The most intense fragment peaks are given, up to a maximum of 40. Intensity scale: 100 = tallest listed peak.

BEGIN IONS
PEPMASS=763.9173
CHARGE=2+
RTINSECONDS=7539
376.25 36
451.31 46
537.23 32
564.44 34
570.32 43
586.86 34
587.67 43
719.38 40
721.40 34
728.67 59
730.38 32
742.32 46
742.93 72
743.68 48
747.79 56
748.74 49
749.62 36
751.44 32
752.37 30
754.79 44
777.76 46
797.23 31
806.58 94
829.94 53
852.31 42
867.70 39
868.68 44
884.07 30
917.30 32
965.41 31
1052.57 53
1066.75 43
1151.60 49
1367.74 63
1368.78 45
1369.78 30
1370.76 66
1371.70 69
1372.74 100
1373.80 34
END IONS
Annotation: y6 at 721.40, y7 +M at 852.31, y8 +I at 965.41, y9 +S at 1052.57, y10 +V at 1151.60, b1 +(tmtpro)-A at 376.25, b5 at 806.58, prec-H2O 2+ at 754.79
Peptide: (tmtpro)-AVSIMGNEVFR (prob. 99%)
Chemical formula: C61[13C]7H112N16[15N]2O19S | Calculated mass: 1525.8247 Da | Error: -3.1 ppm | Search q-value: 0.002 | Protein: Intermembrane lipid transfer protein VPS13C (VPS13C, Q709C8) | Neutral mass: 1525.820 Da

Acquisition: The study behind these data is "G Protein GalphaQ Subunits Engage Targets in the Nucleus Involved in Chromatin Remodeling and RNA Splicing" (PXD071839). The specimen is from Homo sapiens. Conditions of this sample: strain: HEK293A; material: cells; extract: streptavidin pulldown of biotinylated proteins; multiplexed conditions: Galphaq(Q209L)-TurboID, Galphaq(wild type)-TurboID, TurboID-CaaX control. The proteins were cleaved with trypsin. The instrument in this experiment was Orbitrap Fusion; ions were fragmented by CID. MS2 resolution: low (0.5 m/z tolerance).